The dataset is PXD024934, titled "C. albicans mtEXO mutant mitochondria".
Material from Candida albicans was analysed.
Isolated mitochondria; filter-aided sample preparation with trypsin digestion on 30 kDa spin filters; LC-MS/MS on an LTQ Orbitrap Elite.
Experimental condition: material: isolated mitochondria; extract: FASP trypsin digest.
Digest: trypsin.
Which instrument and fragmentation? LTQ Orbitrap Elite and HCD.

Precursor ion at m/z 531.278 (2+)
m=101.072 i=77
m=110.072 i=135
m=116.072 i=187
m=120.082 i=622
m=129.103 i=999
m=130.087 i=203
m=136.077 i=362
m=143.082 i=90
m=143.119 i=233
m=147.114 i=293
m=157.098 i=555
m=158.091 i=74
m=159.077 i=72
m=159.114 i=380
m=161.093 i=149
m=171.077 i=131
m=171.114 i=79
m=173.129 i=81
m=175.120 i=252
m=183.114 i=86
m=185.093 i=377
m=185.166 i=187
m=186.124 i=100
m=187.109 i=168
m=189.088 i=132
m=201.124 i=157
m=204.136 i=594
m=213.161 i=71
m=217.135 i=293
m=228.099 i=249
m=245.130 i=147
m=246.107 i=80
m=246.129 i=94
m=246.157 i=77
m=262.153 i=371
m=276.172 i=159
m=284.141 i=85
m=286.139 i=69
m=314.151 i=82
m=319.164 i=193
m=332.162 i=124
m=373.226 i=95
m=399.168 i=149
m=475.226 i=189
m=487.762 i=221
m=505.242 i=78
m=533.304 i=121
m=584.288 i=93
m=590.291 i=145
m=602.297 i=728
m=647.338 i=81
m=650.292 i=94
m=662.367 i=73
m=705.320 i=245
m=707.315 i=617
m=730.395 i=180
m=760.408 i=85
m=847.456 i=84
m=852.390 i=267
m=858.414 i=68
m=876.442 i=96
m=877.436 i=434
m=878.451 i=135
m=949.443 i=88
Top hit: SPFKPWDGK
Probability: 99%
Modified residues: none | Chemical formula: C51H72N12O13 | Intensity explained: 45% | Backbone bonds with an ion: 8 of 8 | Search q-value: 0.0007 | From protein: Aconitate hydratase, mitochondrial (ACO1, P82611) | Residues: 567-575 | Species: Candida albicans | Precursor neutral mass: 1060.541 Da | Peptide ends: one end was not made by the enzyme
Matched peaks:
m=101.072 i=77 unknown
m=110.072 i=135 unknown
m=116.072 i=187 unknown
m=120.082 i=622 immonium F
m=129.103 i=999 y_1-H2O+
m=130.087 i=203 y_1-NH3+
m=136.077 i=362 unknown
m=143.082 i=90 unknown
m=143.119 i=233 unknown
m=147.114 i=293 y_1+
m=157.098 i=555 a_2+
m=158.091 i=74 unknown
m=159.077 i=72 unknown
m=159.114 i=380 unknown
m=161.093 i=149 unknown
m=171.077 i=131 unknown
m=171.114 i=79 unknown
m=173.129 i=81 unknown
m=175.120 i=252 unknown
m=183.114 i=86 unknown
m=185.093 i=377 b_2+
m=185.166 i=187 unknown
m=186.124 i=100 y_2-H2O+
m=187.109 i=168 y_2-NH3+
m=189.088 i=132 unknown
m=201.124 i=157 unknown
m=204.136 i=594 y_2+
m=213.161 i=71 unknown
m=217.135 i=293 unknown
m=228.099 i=249 unknown
m=245.130 i=147 unknown
m=246.107 i=80 unknown
m=246.129 i=94 unknown
m=246.157 i=77 unknown
m=262.153 i=371 unknown
m=276.172 i=159 unknown
m=284.141 i=85 unknown
m=286.139 i=69 unknown
m=314.151 i=82 b_3-H2O+
m=319.164 i=193 y_3+
m=332.162 i=124 b_3+
m=373.226 i=95 int(PFK)
m=399.168 i=149 int(PWD)
m=475.226 i=189 unknown
m=487.762 i=221 y_8++
m=505.242 i=78 y_4+
m=533.304 i=121 unknown
m=584.288 i=93 y_5-H2O+
m=590.291 i=145 unknown
m=602.297 i=728 y_5+
m=647.338 i=81 unknown
m=650.292 i=94 unknown
m=662.367 i=73 unknown
m=705.320 i=245 unknown
m=707.315 i=617 unknown
m=730.395 i=180 y_6+
m=760.408 i=85 unknown
m=847.456 i=84 unknown
m=852.390 i=267 unknown
m=858.414 i=68 b_7+
m=876.442 i=96 unknown
m=877.436 i=434 unknown
m=878.451 i=135 unknown
m=949.443 i=88 unknown